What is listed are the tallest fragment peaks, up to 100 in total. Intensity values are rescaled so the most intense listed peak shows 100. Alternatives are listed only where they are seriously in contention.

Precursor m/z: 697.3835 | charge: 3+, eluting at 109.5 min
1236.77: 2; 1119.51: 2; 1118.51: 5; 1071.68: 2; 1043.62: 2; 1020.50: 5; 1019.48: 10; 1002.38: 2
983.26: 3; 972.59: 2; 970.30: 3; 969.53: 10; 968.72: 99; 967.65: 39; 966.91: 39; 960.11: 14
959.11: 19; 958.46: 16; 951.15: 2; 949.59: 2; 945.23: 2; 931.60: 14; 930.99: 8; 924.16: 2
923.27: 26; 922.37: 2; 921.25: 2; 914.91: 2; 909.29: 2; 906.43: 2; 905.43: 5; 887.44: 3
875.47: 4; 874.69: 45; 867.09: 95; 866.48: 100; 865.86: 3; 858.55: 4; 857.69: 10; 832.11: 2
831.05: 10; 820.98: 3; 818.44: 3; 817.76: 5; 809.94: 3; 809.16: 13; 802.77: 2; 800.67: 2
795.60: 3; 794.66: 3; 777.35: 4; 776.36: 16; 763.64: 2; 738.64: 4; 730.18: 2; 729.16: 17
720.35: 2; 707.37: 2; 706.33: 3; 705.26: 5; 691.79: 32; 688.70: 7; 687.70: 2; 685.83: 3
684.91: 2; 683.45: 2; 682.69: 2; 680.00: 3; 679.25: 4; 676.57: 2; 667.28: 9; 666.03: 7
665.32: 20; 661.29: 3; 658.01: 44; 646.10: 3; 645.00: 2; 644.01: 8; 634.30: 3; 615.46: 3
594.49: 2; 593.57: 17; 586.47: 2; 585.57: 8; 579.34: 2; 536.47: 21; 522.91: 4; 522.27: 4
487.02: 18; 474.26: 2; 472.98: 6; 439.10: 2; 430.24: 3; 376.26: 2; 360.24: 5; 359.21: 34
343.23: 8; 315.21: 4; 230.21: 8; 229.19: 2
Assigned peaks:
359.21	y3 +IAR
634.30	y5 +C[+57.0215]D
705.26	y6 +A
776.36	y7 +A
905.43	y8 +E
1019.48	y9 +N
1118.51	y10 +V
831.05	y13²⁺ +GQK[+229.1629]
874.69	y14²⁺ +S
343.23	b1 +[+229.1629]-I
430.24	b2 +S
615.46	b4 +GQ
536.47	b6²⁺ +K[+229.1629]V
593.57	b7²⁺ +N
658.01	b8²⁺ +E
729.16	b10²⁺ +AA
809.16	b11²⁺ +C[+57.0215]
866.48	b12²⁺ +D
923.27	b13²⁺ +I
958.46	b14²⁺ +A
857.69	b12-H2O²⁺
315.21	a1
691.79	precursor-H2O³⁺
360.24	y3 M+1
706.33	y6 M+1
777.35	y7 M+1
906.43	y8 M+1
1020.50	y9 M+1
1119.51	y10 M+1
Suggested sequence: [+229.1629]-ISGQK[+229.1629]VNEAAC[+57.0215]DIAR
Reliability: 0.99
Modified residues: a TMT 6/10/11-plex tag on the N-terminus, a TMT 6/10/11-plex tag on K5 and carbamidomethylation on C11; Formula: C82[13C]8H154N24[15N]2O28S; Precursor mass error: -3.3 ppm; Backbone bonds with an ion: 13 of 14; Precursor neutral mass: 2089.129 Da; Order taken from the database: G3-Q4

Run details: Species: Rattus norvegicus. The sample: strain: Han Wistar (RjHan:WI); time: 12 weeks on diet; diet: CDAA and CSAA animals mixed in one TMT plex. Cleavage enzyme: trypsin. MS instrument: Orbitrap Fusion Lumos | fragmentation: CID. MS2 resolution: low (0.5 m/z tolerance).